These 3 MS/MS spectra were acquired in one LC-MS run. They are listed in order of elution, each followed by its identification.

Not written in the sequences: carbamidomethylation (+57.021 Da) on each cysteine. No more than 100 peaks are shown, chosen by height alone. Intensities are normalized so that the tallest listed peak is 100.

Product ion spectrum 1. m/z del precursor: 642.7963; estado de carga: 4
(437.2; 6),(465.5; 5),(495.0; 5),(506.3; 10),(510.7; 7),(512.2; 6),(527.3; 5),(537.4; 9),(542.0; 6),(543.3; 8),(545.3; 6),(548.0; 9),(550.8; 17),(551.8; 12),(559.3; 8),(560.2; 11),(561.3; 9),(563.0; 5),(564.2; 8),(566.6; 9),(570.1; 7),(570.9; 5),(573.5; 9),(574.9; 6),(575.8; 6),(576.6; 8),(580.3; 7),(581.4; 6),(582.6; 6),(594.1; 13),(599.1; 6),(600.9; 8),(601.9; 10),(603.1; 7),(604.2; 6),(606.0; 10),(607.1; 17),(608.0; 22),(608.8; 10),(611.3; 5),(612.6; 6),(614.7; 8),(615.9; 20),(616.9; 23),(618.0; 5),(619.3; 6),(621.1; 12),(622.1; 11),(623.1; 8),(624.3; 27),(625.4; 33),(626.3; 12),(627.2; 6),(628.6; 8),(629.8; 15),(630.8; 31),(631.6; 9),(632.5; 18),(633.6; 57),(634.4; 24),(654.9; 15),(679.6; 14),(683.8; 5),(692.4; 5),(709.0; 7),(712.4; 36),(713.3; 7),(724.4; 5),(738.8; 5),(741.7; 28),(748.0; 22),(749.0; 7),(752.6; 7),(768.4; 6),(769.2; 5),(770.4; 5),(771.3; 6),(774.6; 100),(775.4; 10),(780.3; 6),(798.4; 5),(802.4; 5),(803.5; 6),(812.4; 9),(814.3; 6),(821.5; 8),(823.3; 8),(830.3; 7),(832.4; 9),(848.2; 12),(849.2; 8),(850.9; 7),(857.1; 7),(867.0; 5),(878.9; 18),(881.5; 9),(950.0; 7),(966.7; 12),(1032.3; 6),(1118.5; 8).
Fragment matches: y4 at 506.3, y7 at 881.5, y11++ at 654.9, y12++ at 712.4, y13++ at 748.0, y14++ at 821.5, y15++ at 878.9, y17+++ at 633.6, y18+++ at 679.6, y20+++ at 774.6, b7 at 812.4, b11++ at 630.8, b17++ at 966.7
Call: SCVWHAADFADGELKDEMFAIR 0.99

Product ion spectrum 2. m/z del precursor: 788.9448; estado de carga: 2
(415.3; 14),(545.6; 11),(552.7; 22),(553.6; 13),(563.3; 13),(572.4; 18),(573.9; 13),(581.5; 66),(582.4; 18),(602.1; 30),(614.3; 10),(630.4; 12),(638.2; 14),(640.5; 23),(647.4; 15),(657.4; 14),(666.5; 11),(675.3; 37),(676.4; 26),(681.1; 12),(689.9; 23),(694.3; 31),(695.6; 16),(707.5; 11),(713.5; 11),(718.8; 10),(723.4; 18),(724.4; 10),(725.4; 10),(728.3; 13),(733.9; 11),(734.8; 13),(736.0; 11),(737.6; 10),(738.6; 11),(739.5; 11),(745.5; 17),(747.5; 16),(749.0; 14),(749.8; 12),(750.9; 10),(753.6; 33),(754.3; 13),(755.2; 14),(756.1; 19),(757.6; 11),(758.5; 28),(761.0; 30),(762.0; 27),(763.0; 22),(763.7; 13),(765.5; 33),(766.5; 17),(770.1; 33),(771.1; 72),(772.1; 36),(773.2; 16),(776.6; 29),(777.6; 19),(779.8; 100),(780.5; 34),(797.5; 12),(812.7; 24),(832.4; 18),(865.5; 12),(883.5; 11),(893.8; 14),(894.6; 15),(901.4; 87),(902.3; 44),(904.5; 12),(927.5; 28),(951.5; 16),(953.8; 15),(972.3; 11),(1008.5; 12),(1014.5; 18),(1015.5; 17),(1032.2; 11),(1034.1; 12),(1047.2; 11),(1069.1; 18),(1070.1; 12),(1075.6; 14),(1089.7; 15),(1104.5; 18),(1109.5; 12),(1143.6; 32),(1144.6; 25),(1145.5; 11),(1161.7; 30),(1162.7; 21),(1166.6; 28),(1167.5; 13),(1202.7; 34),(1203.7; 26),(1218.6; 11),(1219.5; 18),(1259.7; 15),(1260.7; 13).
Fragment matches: y6 at 694.3, y7 at 765.5, y8 at 951.5, y9 at 1008.5, y10 at 1109.5, y11 at 1166.6, b9 at 883.5, b9-H2O at 865.5, precursor-H2O++ at 779.8, y7 13C at 766.5, y11 13C at 1167.5
Call: VVVLGTGWAGTTFLR 0.99

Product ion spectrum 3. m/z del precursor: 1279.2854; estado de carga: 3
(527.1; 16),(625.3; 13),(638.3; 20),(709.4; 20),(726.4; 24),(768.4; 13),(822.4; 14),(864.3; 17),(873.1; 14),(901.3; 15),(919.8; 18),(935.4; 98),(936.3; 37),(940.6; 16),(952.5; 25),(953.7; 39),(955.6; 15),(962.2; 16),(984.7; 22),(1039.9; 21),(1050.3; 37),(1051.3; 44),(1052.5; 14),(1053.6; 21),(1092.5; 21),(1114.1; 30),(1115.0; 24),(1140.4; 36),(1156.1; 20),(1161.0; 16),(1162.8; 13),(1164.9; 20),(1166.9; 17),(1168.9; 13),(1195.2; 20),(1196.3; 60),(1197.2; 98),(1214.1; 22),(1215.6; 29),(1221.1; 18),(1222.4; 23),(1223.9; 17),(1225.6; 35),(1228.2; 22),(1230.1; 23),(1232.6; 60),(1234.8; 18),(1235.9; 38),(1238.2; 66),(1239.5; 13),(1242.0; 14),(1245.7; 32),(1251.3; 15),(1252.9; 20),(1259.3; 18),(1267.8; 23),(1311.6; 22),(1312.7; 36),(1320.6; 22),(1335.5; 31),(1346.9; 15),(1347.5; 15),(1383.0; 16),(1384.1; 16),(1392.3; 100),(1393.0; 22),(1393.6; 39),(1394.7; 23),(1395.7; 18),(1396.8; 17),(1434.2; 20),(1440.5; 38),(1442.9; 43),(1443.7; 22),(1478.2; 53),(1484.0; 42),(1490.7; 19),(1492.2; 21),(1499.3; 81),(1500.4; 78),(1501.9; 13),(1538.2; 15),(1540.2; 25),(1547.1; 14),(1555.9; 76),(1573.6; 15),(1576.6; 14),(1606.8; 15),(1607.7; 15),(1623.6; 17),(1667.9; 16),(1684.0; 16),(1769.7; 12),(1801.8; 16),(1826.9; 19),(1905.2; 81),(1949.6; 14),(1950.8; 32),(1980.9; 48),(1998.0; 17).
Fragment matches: y8 at 935.4, y9 at 1050.3, y10 at 1197.2, y11 at 1311.6, y12 at 1440.5, y17++ at 984.7, y19++ at 1114.1, y21++ at 1221.1, y23++ at 1335.5, y25++ at 1392.3, y26++ at 1442.9, y27++ at 1499.3, y28++ at 1555.9, y32++ at 1769.7, b7 at 726.4, b9 at 952.5, b10 at 1053.6, b19 at 1980.9, b25++ at 1320.6, b26++ at 1393.6, b6-NH3 at 638.3, b11-H2O at 1092.5, y8 13C at 936.3
Call: ANLQDLAILTGGEVITEELGMNLENFDPEMLGTCK 0.99

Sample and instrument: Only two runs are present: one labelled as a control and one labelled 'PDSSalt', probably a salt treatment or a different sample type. The digestion used trypsin. These are CID spectra. Low-resolution MS/MS; allow 0.5 m/z on fragment masses.